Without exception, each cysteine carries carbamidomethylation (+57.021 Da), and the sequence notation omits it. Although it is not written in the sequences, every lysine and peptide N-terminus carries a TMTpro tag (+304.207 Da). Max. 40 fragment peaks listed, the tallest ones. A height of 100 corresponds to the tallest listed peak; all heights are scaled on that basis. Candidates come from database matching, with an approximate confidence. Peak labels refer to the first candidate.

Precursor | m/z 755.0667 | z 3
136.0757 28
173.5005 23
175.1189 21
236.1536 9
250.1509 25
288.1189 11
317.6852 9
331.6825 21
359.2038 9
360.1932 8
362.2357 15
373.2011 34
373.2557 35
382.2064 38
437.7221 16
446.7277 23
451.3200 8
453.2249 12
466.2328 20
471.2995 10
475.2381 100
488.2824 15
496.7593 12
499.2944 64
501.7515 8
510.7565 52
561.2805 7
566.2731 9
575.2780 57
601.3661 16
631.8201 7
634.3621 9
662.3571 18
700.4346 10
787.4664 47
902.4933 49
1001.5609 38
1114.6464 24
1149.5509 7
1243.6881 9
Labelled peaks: 175.1189 = y1 | 373.2557 = y3 | 488.2824 = y4 | 601.3661 = y5 | 700.4346 = y6 | 787.4664 = y7 | 902.4933 = y8 | 1001.5609 = y9 | 1114.6464 = y10 | 1243.6881 = y11 | 362.2357 = b1 | 499.2944 = b2 | 250.1509 = b2 2+ | 662.3571 = b3 | 331.6825 = b3 2+ | 382.2064 = b4 2+ | 446.7277 = b5 2+ | 475.2381 = b6 2+ | 510.7565 = b7 2+ | 1149.5509 = b8 | 575.2780 = b8 2+ | 631.8201 = b9 2+ | 373.2011 = b4-H2O 2+ | 437.7221 = b5-H2O 2+ | 466.2328 = b6-H2O 2+ | 501.7515 = b7-H2O 2+ | 566.2731 = b8-H2O 2+ | 471.2995 = a2 | 634.3621 = a3 | 288.1189 = int(TEG) | 136.0757 = immonium Y
Best match: GHYTEGAELVDSVLDVVR
Confidence: 99%
Modifications: only the fixed ones; Elemental formula: C93[13C]7H160N24[15N]2O33; Calculated mass: 2262.1817 Da; Backbone bonds with an ion: 16 of 17; Stretches of unproven order: none

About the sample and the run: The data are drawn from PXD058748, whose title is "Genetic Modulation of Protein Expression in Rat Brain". Sample origin: Rattus norvegicus. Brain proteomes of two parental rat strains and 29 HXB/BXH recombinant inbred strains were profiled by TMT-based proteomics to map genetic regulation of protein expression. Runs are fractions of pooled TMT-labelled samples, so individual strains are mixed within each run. Recorded for this sample: material: whole brain. The digestion used trypsin. Mass spectrometer: Orbitrap Fusion. Fragmentation method: HCD.